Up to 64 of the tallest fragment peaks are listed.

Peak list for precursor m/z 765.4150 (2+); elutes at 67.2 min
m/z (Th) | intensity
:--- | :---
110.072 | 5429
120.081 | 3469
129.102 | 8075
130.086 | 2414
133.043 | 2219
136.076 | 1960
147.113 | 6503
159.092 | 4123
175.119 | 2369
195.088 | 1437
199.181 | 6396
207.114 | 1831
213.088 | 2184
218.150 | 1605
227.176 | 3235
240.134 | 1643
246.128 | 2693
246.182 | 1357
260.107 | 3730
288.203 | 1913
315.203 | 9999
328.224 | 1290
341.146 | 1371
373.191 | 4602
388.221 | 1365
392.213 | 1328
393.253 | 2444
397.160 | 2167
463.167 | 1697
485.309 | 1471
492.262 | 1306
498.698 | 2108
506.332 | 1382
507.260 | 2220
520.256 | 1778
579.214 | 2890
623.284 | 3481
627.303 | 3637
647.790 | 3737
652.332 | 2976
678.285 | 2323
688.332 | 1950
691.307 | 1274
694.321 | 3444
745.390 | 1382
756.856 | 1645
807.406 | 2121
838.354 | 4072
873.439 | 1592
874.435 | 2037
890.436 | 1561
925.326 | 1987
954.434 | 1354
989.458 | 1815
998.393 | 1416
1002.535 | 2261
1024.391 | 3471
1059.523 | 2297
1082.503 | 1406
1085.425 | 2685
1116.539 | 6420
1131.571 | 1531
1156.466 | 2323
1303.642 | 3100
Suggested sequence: IITAEKEMEGLPAK [confident]
Chemical formula: C67H116N16O22S | Monoisotopic mass: 1528.8171 Da | Precursor mass error: -1.1 ppm | Explained intensity: 30% | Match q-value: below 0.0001 | Neutral mass: 1528.815 Da
Peak assignments: y_1-H2O (129.102); y_1-NH3 (130.086); y_1 (147.113); a_2 (199.181); y_2 (218.150); b_2 (227.176); y_3 (315.203); b_3 (328.224); y_5 (485.309); y_12^2+ (652.332); y_7 (745.390); y_8 (874.435); y_9 (1002.535); y_10 (1131.571)

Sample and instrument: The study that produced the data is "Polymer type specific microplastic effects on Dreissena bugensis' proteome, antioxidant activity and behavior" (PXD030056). The sample was sourced from Dreissena rostriformis bugensis. The proteins had been digested by trypsin. The experiment used Q Exactive HF-X as its mass spectrometer.